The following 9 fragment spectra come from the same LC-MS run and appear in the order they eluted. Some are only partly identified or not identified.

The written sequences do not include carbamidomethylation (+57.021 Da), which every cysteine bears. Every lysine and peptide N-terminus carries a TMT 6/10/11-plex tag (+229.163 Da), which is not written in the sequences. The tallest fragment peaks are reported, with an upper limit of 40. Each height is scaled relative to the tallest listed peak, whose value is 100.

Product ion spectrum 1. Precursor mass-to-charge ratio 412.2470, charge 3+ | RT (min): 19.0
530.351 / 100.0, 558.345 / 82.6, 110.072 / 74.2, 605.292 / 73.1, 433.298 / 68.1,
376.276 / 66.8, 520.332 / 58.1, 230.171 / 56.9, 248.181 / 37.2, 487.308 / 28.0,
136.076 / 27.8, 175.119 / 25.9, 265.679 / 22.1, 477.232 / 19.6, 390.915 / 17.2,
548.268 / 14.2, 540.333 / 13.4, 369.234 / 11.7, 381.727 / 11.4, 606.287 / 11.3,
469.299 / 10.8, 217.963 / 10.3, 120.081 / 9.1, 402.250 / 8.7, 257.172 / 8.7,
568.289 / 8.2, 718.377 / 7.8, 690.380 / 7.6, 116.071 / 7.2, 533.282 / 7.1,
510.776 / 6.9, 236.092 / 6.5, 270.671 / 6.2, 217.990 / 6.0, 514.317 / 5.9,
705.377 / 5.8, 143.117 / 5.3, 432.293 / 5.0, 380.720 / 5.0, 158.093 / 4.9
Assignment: VGTAM[Oxidation]PGK (very high, 99%)
Peaks accounted for:
530.351 / 100.0 y3, 558.345 / 82.6 b4, 110.072 / 74.2 ?, 605.292 / 73.1 ?, 433.298 / 68.1 y2,
376.276 / 66.8 y1, 520.332 / 58.1 ?, 230.171 / 56.9 tag ion, 248.181 / 37.2 ?, 487.308 / 28.0 b3,
136.076 / 27.8 ?, 175.119 / 25.9 ?, 265.679 / 22.1 y3++, 477.232 / 19.6 ?, 390.915 / 17.2 parent-CH4SO+++,
548.268 / 14.2 ?, 540.333 / 13.4 b4-H2O, 369.234 / 11.7 ?, 381.727 / 11.4 ?, 606.287 / 11.3 ?,
469.299 / 10.8 b3-H2O, 217.963 / 10.3 ?, 120.081 / 9.1 ?, 402.250 / 8.7 ?, 257.172 / 8.7 ?,
568.289 / 8.2 ?, 718.377 / 7.8 ?, 690.380 / 7.6 ?, 116.071 / 7.2 ?, 533.282 / 7.1 ?,
510.776 / 6.9 ?, 236.092 / 6.5 ?, 270.671 / 6.2 ?, 217.990 / 6.0 ?, 514.317 / 5.9 ?,
705.377 / 5.8 b5, 143.117 / 5.3 ?, 432.293 / 5.0 ?, 380.720 / 5.0 ?, 158.093 / 4.9 ?
Probable co-eluting peptide: SCAGISGK, charge 3, m/z 413.24; its peaks: b2 477.232, y3 520.332, b3 548.268, b4 605.292, b5 718.377

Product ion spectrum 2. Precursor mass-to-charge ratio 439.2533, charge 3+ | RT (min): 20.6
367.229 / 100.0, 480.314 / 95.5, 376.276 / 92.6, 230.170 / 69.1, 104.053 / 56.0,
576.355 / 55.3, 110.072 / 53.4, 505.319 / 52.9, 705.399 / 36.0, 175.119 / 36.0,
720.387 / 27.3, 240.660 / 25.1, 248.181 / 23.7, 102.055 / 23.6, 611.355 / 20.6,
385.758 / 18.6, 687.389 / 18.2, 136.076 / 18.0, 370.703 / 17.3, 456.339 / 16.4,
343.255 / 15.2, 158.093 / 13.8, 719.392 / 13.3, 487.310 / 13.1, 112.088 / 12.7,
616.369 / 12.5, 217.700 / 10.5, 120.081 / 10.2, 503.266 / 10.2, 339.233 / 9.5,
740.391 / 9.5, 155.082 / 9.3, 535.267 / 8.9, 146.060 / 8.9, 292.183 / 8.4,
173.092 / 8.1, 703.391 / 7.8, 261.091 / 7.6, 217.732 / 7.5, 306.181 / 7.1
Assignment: HLMEAEK (very high, 99%)
Peaks accounted for:
367.229 / 100.0 b1, 480.314 / 95.5 b2, 376.276 / 92.6 y1, 230.170 / 69.1 tag ion, 104.053 / 56.0 immonium M,
576.355 / 55.3 y3, 110.072 / 53.4 immonium H, 505.319 / 52.9 y2, 705.399 / 36.0 y4, 175.119 / 36.0 ?,
720.387 / 27.3 ?, 240.660 / 25.1 b2++, 248.181 / 23.7 ?, 102.055 / 23.6 immonium E, 611.355 / 20.6 b3,
385.758 / 18.6 ?, 687.389 / 18.2 y4-H2O, 136.076 / 18.0 ?, 370.703 / 17.3 b4++, 456.339 / 16.4 ?,
343.255 / 15.2 ?, 158.093 / 13.8 ?, 719.392 / 13.3 ?, 487.310 / 13.1 y2-H2O, 112.088 / 12.7 ?,
616.369 / 12.5 ?, 217.700 / 10.5 ?, 120.081 / 10.2 ?, 503.266 / 10.2 ?, 339.233 / 9.5 a1,
740.391 / 9.5 b4, 155.082 / 9.3 ?, 535.267 / 8.9 ?, 146.060 / 8.9 ?, 292.183 / 8.4 ?,
173.092 / 8.1 ?, 703.391 / 7.8 ?, 261.091 / 7.6 internal-ME, 217.732 / 7.5 ?, 306.181 / 7.1 b3++

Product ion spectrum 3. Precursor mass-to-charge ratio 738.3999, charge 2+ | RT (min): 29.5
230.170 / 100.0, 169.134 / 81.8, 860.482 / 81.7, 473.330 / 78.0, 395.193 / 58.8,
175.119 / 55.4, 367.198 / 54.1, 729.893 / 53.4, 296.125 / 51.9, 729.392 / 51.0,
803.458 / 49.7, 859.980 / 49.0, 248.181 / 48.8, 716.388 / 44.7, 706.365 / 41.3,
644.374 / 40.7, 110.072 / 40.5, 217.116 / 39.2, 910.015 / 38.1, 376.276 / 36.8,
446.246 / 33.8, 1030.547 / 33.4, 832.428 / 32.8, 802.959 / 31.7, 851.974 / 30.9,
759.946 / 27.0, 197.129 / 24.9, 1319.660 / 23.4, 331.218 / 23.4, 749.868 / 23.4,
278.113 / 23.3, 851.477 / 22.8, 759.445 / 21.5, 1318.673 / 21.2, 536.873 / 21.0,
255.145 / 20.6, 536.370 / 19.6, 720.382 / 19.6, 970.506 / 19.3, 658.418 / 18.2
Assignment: TDGTLDTLGTPR (high, 90%)
Peaks accounted for:
230.170 / 100.0 tag ion, 169.134 / 81.8 ?, 860.482 / 81.7 ?, 473.330 / 78.0 ?, 395.193 / 58.8 ?,
175.119 / 55.4 y1, 367.198 / 54.1 ?, 729.893 / 53.4 parent-NH3++, 296.125 / 51.9 ?, 729.392 / 51.0 parent-H2O++,
803.458 / 49.7 ?, 859.980 / 49.0 ?, 248.181 / 48.8 ?, 716.388 / 44.7 ?, 706.365 / 41.3 ?,
644.374 / 40.7 y6, 110.072 / 40.5 ?, 217.116 / 39.2 ?, 910.015 / 38.1 ?, 376.276 / 36.8 ?,
446.246 / 33.8 b2, 1030.547 / 33.4 y10, 832.428 / 32.8 b6, 802.959 / 31.7 ?, 851.974 / 30.9 ?,
759.946 / 27.0 ?, 197.129 / 24.9 ?, 1319.660 / 23.4 ?, 331.218 / 23.4 b1, 749.868 / 23.4 ?,
278.113 / 23.3 ?, 851.477 / 22.8 ?, 759.445 / 21.5 ?, 1318.673 / 21.2 ?, 536.873 / 21.0 ?,
255.145 / 20.6 y2-NH3, 536.370 / 19.6 ?, 720.382 / 19.6 ?, 970.506 / 19.3 ?, 658.418 / 18.2 ?

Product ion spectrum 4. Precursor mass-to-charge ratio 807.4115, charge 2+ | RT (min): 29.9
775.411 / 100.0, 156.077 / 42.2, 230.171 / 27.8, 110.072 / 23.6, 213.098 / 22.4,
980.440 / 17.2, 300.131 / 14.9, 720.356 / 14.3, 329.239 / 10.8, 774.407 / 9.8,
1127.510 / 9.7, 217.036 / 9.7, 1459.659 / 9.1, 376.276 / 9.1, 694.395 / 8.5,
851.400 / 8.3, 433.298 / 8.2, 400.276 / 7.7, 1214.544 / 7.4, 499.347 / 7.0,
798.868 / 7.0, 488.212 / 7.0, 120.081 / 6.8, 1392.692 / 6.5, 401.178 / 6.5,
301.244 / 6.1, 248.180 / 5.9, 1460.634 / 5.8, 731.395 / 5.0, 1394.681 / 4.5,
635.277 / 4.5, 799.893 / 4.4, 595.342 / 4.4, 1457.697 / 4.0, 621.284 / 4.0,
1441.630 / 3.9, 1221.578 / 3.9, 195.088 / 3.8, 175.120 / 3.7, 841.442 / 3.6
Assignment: VAVCDM[Oxidation]MEGK (low, 45%) / VAVCDMM[Oxidation]EGK (low, 45%)
These differ only in where the modification sits.
Peaks accounted for for the leading candidate:
775.411 / 100.0 parent-CH4SO++, 156.077 / 42.2 ?, 230.171 / 27.8 tag ion, 110.072 / 23.6 ?, 213.098 / 22.4 ?,
980.440 / 17.2 ?, 300.131 / 14.9 ?, 720.356 / 14.3 ?, 329.239 / 10.8 b1, 774.407 / 9.8 b5,
1127.510 / 9.7 ?, 217.036 / 9.7 ?, 1459.659 / 9.1 ?, 376.276 / 9.1 y1, 694.395 / 8.5 ?,
851.400 / 8.3 ?, 433.298 / 8.2 y2, 400.276 / 7.7 b2, 1214.544 / 7.4 y8, 499.347 / 7.0 b3,
798.868 / 7.0 ?, 488.212 / 7.0 ?, 120.081 / 6.8 ?, 1392.692 / 6.5 ?, 401.178 / 6.5 ?,
301.244 / 6.1 a1, 248.180 / 5.9 ?, 1460.634 / 5.8 ?, 731.395 / 5.0 ?, 1394.681 / 4.5 ?,
635.277 / 4.5 ?, 799.893 / 4.4 ?, 595.342 / 4.4 ?, 1457.697 / 4.0 ?, 621.284 / 4.0 ?,
1441.630 / 3.9 ?, 1221.578 / 3.9 y9-CH4SO, 195.088 / 3.8 ?, 175.120 / 3.7 ?, 841.442 / 3.6 ?

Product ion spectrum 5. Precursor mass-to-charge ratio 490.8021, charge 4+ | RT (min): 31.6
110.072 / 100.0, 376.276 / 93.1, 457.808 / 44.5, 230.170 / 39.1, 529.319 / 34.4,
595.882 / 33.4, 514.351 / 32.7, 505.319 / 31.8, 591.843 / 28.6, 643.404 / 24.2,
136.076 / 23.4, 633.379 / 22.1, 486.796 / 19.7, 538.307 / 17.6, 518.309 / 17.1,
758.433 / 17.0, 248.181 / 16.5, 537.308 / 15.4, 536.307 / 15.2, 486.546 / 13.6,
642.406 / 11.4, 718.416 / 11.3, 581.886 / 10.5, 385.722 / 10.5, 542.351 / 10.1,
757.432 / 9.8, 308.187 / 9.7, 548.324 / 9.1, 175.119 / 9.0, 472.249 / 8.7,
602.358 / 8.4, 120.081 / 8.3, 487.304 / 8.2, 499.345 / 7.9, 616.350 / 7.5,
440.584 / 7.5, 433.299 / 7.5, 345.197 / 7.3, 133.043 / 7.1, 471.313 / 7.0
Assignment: KLVDLYHQEK (very high, 99%)
Peaks accounted for:
110.072 / 100.0 immonium H, 376.276 / 93.1 y1, 457.808 / 44.5 b4++, 230.170 / 39.1 tag ion, 529.319 / 34.4 ?,
595.882 / 33.4 b6++, 514.351 / 32.7 b5++, 505.319 / 31.8 y2, 591.843 / 28.6 ?, 643.404 / 24.2 ?,
136.076 / 23.4 immonium Y, 633.379 / 22.1 y3, 486.796 / 19.7 parent-NH3++++ 13C, 538.307 / 17.6 ?, 518.309 / 17.1 ?,
758.433 / 17.0 ?, 248.181 / 16.5 ?, 537.308 / 15.4 ?, 536.307 / 15.2 ?, 486.546 / 13.6 parent-NH3++++,
642.406 / 11.4 ?, 718.416 / 11.3 ?, 581.886 / 10.5 ?, 385.722 / 10.5 y4++, 542.351 / 10.1 ?,
757.432 / 9.8 ?, 308.187 / 9.7 y3-H2O++, 548.324 / 9.1 ?, 175.119 / 9.0 ?, 472.249 / 8.7 ?,
602.358 / 8.4 ?, 120.081 / 8.3 ?, 487.304 / 8.2 y2-H2O, 499.345 / 7.9 ?, 616.350 / 7.5 y3-NH3,
440.584 / 7.5 ?, 433.299 / 7.5 ?, 345.197 / 7.3 ?, 133.043 / 7.1 ?, 471.313 / 7.0 ?

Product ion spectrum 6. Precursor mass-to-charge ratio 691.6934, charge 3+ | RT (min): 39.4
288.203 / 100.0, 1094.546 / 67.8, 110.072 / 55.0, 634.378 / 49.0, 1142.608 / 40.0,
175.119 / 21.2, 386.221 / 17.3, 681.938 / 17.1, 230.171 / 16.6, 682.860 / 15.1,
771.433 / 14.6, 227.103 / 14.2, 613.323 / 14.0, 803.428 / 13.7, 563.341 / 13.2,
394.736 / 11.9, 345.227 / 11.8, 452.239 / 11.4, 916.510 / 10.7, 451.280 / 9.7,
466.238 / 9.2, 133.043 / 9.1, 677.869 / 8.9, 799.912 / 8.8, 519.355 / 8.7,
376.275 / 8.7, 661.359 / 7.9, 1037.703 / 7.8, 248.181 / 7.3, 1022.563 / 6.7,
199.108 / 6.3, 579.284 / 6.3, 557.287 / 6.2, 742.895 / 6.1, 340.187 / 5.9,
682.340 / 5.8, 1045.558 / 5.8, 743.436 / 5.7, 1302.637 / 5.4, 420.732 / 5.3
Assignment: SFVAHCPELLTEDAVR (very high, 99%)
Peaks accounted for:
288.203 / 100.0 ?, 1094.546 / 67.8 ?, 110.072 / 55.0 immonium H, 634.378 / 49.0 b4, 1142.608 / 40.0 y10,
175.119 / 21.2 y1, 386.221 / 17.3 b5++, 681.938 / 17.1 ?, 230.171 / 16.6 tag ion, 682.860 / 15.1 ?,
771.433 / 14.6 b5, 227.103 / 14.2 internal-PE, 613.323 / 14.0 ?, 803.428 / 13.7 y7, 563.341 / 13.2 b3,
394.736 / 11.9 ?, 345.227 / 11.8 y3, 452.239 / 11.4 ?, 916.510 / 10.7 y8, 451.280 / 9.7 ?,
466.238 / 9.2 b6++, 133.043 / 9.1 immonium C(cam), 677.869 / 8.9 ?, 799.912 / 8.8 ?, 519.355 / 8.7 ?,
376.275 / 8.7 ?, 661.359 / 7.9 ?, 1037.703 / 7.8 ?, 248.181 / 7.3 ?, 1022.563 / 6.7 ?,
199.108 / 6.3 internal-PE-CO, 579.284 / 6.3 b8++, 557.287 / 6.2 ?, 742.895 / 6.1 b11++, 340.187 / 5.9 internal-PEL,
682.340 / 5.8 ?, 1045.558 / 5.8 y9, 743.436 / 5.7 ?, 1302.637 / 5.4 y11, 420.732 / 5.3 ?

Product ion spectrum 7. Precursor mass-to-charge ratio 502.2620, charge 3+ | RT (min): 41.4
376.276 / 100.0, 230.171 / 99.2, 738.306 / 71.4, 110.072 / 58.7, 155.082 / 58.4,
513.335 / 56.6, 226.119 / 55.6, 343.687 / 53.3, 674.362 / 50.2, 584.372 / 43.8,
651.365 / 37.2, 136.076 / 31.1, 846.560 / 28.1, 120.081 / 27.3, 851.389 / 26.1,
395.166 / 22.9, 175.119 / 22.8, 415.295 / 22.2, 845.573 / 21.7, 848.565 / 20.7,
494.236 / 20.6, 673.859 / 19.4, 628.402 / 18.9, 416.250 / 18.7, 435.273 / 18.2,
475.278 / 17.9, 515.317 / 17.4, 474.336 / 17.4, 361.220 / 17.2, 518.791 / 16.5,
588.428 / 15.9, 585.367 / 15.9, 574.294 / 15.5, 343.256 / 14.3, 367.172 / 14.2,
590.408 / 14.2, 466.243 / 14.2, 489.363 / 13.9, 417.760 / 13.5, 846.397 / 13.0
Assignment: YCTDTSIIFR (low, 60%) / none of these (low, 40%)
Peaks accounted for:
376.276 / 100.0 ?, 230.171 / 99.2 tag ion, 738.306 / 71.4 ?, 110.072 / 58.7 ?, 155.082 / 58.4 ?,
513.335 / 56.6 ?, 226.119 / 55.6 ?, 343.687 / 53.3 ?, 674.362 / 50.2 ?, 584.372 / 43.8 ?,
651.365 / 37.2 ?, 136.076 / 31.1 immonium Y, 846.560 / 28.1 ?, 120.081 / 27.3 immonium F, 851.389 / 26.1 ?,
395.166 / 22.9 ?, 175.119 / 22.8 y1, 415.295 / 22.2 ?, 845.573 / 21.7 ?, 848.565 / 20.7 ?,
494.236 / 20.6 ?, 673.859 / 19.4 ?, 628.402 / 18.9 ?, 416.250 / 18.7 ?, 435.273 / 18.2 y3,
475.278 / 17.9 ?, 515.317 / 17.4 ?, 474.336 / 17.4 ?, 361.220 / 17.2 ?, 518.791 / 16.5 ?,
588.428 / 15.9 ?, 585.367 / 15.9 ?, 574.294 / 15.5 ?, 343.256 / 14.3 ?, 367.172 / 14.2 ?,
590.408 / 14.2 ?, 466.243 / 14.2 ?, 489.363 / 13.9 ?, 417.760 / 13.5 ?, 846.397 / 13.0 ?

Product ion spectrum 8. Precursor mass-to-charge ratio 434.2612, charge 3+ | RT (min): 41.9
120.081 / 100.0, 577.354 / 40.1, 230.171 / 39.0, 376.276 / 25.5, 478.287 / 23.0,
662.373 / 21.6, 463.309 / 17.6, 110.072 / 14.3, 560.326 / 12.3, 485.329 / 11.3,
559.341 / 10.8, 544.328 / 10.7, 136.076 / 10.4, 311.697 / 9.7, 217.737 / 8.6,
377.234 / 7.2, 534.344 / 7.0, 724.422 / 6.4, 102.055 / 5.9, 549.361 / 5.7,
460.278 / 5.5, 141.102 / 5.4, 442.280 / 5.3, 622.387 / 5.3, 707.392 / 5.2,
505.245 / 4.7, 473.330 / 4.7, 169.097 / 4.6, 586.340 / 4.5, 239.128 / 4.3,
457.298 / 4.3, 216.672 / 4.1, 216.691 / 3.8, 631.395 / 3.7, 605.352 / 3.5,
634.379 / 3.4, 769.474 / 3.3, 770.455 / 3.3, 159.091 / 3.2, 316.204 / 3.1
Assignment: FTVFNSK (very high, 99%)
Peaks accounted for:
120.081 / 100.0 immonium F, 577.354 / 40.1 b3, 230.171 / 39.0 tag ion, 376.276 / 25.5 y1, 478.287 / 23.0 b2,
662.373 / 21.6 ?, 463.309 / 17.6 y2, 110.072 / 14.3 ?, 560.326 / 12.3 y3-NH3, 485.329 / 11.3 ?,
559.341 / 10.8 b3-H2O, 544.328 / 10.7 ?, 136.076 / 10.4 ?, 311.697 / 9.7 ?, 217.737 / 8.6 ?,
377.234 / 7.2 b1, 534.344 / 7.0 ?, 724.422 / 6.4 b4, 102.055 / 5.9 ?, 549.361 / 5.7 a3,
460.278 / 5.5 b2-H2O, 141.102 / 5.4 ?, 442.280 / 5.3 ?, 622.387 / 5.3 ?, 707.392 / 5.2 y4-NH3,
505.245 / 4.7 ?, 473.330 / 4.7 ?, 169.097 / 4.6 ?, 586.340 / 4.5 ?, 239.128 / 4.3 ?,
457.298 / 4.3 ?, 216.672 / 4.1 ?, 216.691 / 3.8 ?, 631.395 / 3.7 ?, 605.352 / 3.5 ?,
634.379 / 3.4 ?, 769.474 / 3.3 ?, 770.455 / 3.3 ?, 159.091 / 3.2 ?, 316.204 / 3.1 ?

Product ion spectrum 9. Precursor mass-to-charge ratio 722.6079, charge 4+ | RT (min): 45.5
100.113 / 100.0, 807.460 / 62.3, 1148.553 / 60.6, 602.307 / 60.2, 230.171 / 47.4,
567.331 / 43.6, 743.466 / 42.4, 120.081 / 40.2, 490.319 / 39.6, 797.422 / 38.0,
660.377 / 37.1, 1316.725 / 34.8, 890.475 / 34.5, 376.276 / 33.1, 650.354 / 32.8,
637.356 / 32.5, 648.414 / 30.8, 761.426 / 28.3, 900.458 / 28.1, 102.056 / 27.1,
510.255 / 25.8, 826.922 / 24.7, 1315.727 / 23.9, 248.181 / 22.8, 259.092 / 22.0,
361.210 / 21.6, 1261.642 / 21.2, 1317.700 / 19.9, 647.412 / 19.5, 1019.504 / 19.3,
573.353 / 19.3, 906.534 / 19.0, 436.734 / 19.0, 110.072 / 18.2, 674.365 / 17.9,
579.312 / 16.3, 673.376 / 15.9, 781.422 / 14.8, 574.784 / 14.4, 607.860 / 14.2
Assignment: TTSGAEKPDFCFLEEDPGICR (high, 90%)
Peaks accounted for:
100.113 / 100.0 ?, 807.460 / 62.3 ?, 1148.553 / 60.6 ?, 602.307 / 60.2 y5, 230.171 / 47.4 tag ion,
567.331 / 43.6 b7++, 743.466 / 42.4 ?, 120.081 / 40.2 immonium F, 490.319 / 39.6 ?, 797.422 / 38.0 ?,
660.377 / 37.1 ?, 1316.725 / 34.8 ?, 890.475 / 34.5 ?, 376.276 / 33.1 ?, 650.354 / 32.8 ?,
637.356 / 32.5 ?, 648.414 / 30.8 ?, 761.426 / 28.3 ?, 900.458 / 28.1 b12++, 102.056 / 27.1 immonium E,
510.255 / 25.8 ?, 826.922 / 24.7 b11++, 1315.727 / 23.9 ?, 248.181 / 22.8 ?, 259.092 / 22.0 ?,
361.210 / 21.6 ?, 1261.642 / 21.2 ?, 1317.700 / 19.9 ?, 647.412 / 19.5 ?, 1019.504 / 19.3 ?,
573.353 / 19.3 ?, 906.534 / 19.0 ?, 436.734 / 19.0 ?, 110.072 / 18.2 ?, 674.365 / 17.9 ?,
579.312 / 16.3 ?, 673.376 / 15.9 b9++, 781.422 / 14.8 ?, 574.784 / 14.4 ?, 607.860 / 14.2 ?

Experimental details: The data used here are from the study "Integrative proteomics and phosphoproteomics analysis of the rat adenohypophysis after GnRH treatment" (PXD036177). Organism of origin: Rattus norvegicus. Experimental condition: material: adenohypophysis; multiplexed conditions: negative control and GnRH (gonadorelin) treated. The proteins had been digested by trypsin. The mass spectrometer used was Q Exactive HF, with HCD as the fragmentation method.